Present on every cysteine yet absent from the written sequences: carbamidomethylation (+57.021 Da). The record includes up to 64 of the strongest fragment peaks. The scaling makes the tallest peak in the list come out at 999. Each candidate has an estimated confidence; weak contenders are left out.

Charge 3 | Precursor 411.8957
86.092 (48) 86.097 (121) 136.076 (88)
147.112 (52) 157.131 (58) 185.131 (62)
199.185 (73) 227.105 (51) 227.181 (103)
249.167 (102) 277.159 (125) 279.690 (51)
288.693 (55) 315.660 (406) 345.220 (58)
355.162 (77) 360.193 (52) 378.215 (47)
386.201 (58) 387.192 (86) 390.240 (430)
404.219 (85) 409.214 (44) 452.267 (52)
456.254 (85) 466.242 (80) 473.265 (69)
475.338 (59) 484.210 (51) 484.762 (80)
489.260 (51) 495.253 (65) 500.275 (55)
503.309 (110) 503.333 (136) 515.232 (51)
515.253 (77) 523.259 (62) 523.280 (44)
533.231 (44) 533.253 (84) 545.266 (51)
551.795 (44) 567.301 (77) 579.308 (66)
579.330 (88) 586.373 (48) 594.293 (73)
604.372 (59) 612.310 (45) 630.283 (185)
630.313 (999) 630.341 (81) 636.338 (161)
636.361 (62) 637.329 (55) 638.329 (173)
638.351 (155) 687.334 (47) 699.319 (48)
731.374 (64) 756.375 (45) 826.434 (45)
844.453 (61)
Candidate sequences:
- ILYLTPEQEK (confidence 99%)
PTMs: none | Calculated monoisotopic mass: 1232.6653 Da | Mass error: +0.0 ppm | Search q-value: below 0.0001 | Protein match: Eukaryotic peptide chain release factor subunit 1 (ETF1, P62495) | Protein positions: 343-352 | Species: Homo sapiens | Precursor neutral mass: 1232.665 Da | Residues whose order the peaks leave open: Q8-E9
Assigned peaks: 86.097 is L/I immonium, 136.076 is Y immonium, 147.112 is y1, 199.185 is a2, 227.105 is internal PE, 227.181 is b2, 315.660 is y5++, 355.162 is internal PEQ, 386.201 is y3-H2O, 387.192 is y3-NH3, 390.240 is b3, 404.219 is y3, 484.210 is internal PEQE, 495.253 is y8-H2O++, 503.333 is b4, 515.253 is y4-H2O, 533.253 is y4, 551.795 is y9-H2O++, 586.373 is b5-H2O, 604.372 is b5, 612.310 is y5-H2O, 630.313 is y5, 731.374 is y6, 826.434 is y7-H2O, 844.453 is y7

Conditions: This sample is of Homo sapiens origin. Sample details: material: induced pluripotent stem cells; strain: 32R1-P32. Digestion enzyme: trypsin. Instrument: TripleTOF 5600.